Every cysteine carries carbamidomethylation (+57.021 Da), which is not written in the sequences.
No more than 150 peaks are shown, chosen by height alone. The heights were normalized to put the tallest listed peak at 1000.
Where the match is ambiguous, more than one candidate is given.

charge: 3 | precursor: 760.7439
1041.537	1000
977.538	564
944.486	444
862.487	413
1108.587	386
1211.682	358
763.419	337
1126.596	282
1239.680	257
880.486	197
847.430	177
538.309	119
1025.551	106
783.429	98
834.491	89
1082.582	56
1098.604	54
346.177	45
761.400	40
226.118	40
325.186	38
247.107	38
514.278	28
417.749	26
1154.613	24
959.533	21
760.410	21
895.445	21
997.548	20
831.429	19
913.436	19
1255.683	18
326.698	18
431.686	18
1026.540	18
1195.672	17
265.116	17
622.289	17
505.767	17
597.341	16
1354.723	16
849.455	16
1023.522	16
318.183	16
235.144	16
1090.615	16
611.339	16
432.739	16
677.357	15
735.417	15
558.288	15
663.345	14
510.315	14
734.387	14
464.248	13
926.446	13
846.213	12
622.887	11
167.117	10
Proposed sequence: GRPK(fo)APQVYTIPPPKEQM(ox)AK
Confidence: 0.90
Modifications: formylation on K4 and oxidation on M18
Chemical formula: C102H166N28O29S
Calculated mass: 2279.2096 Da
Measured neutral mass: 2279.210 Da
Stretches of unproven order: G1-A5, P14-K15, E16-K20
Fragment annotation:
mz,ion
226.118,int. PQ
247.107,int. YT-H2O
265.116,int. YT
318.183,b6++
325.186,int. PK(fo)A
510.315,a5
538.309,b5
558.288,y5-CH4SO
611.339,b11-H2O++
622.289,y5
677.357,int. PPPKEQ
763.419,b7
783.429,y7-CH4SO
834.491,a8
847.430,y7
862.487,b8
880.486,y8-CH4SO
944.486,y8
977.538,y9-CH4SO
1023.522,y9-H2O
1025.551,b9
1041.537,y9
1090.615,y10-CH4SO
1098.604,a10
1108.587,b10-H2O
1126.596,b10
1154.613,y10
1211.682,a11
1239.680,b11
1354.723,y12-CH4SO

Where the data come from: The sample originates from Homo sapiens. Recorded for this sample: strain: human spermatogonial stem cell line; material: cell lysate immunoprecipitate; treatment: GFP control (anti-Flag IP); genotype: GFP control plasmid; medium: DMEM/F-12 with 10% FBS; extract: anti-Flag immunoprecipitation, in-gel tryptic digest. The peptides result from digestion with trypsin. Data were collected on Orbitrap Fusion Lumos. Multiply charged fragments may be listed at their singly charged m/z, since the data were charge-deconvoluted.